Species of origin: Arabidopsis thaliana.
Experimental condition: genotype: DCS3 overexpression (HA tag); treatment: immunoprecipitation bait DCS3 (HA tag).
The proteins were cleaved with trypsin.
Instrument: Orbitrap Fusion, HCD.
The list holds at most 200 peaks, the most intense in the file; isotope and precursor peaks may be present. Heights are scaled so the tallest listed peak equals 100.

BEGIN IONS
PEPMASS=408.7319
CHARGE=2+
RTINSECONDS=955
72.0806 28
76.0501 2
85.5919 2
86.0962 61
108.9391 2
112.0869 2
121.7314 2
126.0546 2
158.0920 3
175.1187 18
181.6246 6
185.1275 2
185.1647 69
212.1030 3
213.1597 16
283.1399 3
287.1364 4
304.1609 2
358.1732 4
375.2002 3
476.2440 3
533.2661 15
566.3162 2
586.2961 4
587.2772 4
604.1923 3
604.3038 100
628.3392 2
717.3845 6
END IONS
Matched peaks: y(6) (604.3038), a(2) (185.1647), immonium L/I (86.0962), immonium V (72.0806), y(1) (175.1187), b(2) (213.1597), y(5) (533.2661), y(7) (717.3845), y(3)-17 (358.1732), y(6)-18 (586.2961), y(6)-17 (587.2772), y(2)-17 (287.1364), y(1)-17 (158.0920), y(3) (375.2002), y(4) (476.2440), y(2) (304.1609), internal IA (185.1275), immonium R-17 (112.0869)
Peptide call: VIAGTAER [0.99]
Mods: none; Elemental formula: C34H61N11O12; Calculated monoisotopic mass: 815.4501 Da; Error: -1.1 ppm; Cleavages seen: 7 of 7; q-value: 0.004; Peptide ends: one end was not made by the enzyme